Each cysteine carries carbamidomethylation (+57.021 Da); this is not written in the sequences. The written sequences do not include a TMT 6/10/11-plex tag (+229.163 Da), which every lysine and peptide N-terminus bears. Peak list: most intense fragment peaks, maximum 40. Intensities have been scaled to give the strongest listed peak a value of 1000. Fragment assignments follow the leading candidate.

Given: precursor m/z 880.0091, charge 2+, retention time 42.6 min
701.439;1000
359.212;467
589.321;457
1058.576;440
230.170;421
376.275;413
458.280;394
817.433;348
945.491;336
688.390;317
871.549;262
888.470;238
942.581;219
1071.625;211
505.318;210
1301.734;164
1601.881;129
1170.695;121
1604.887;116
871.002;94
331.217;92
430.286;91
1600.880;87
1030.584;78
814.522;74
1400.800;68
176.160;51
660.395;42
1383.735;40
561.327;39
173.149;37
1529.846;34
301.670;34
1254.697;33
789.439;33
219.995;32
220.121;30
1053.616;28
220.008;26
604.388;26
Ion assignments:
whole tag 230.170
a1 331.217
b1 359.212
y1 376.275
a2 430.286
b2 458.280
y2 505.318
a3 561.327
b3 589.321
y3 604.388
a4 660.395
b4 688.390
y4 701.439
a5 789.439
y5 814.522
b5 817.433
parent-H2O++ 871.002
y6 871.549
b6 888.470
y7 942.581
b7 945.491
a8 1030.584
y8-H2O 1053.616
b8 1058.576
y8 1071.625
y9 1170.695
b10 1254.697
y10 1301.734
b11 1383.735
y11 1400.800
Top hit: EVMVEAGLPVEK - 99%
Mods: only the fixed ones | Calculated mass: 1758.0003 Da | Error: +1.9 ppm | Backbone bonds with an ion: 11 of 11 | Source protein: Menaquinol oxidoreductase (DQK91_17335, A0A6P1ZDW8) | Position in protein: 320-331 | Taxon: Oceanidesulfovibrio marinus | Observed mass: 1758.004 Da

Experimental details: Sample source (organism): Oceanidesulfovibrio marinus. Sample conditions: run type: fraction series; strain: CS1; material: cells. Digestion: trypsin. The peptide ions were fragmented by HCD; the mass spectrometer was Q Exactive Plus.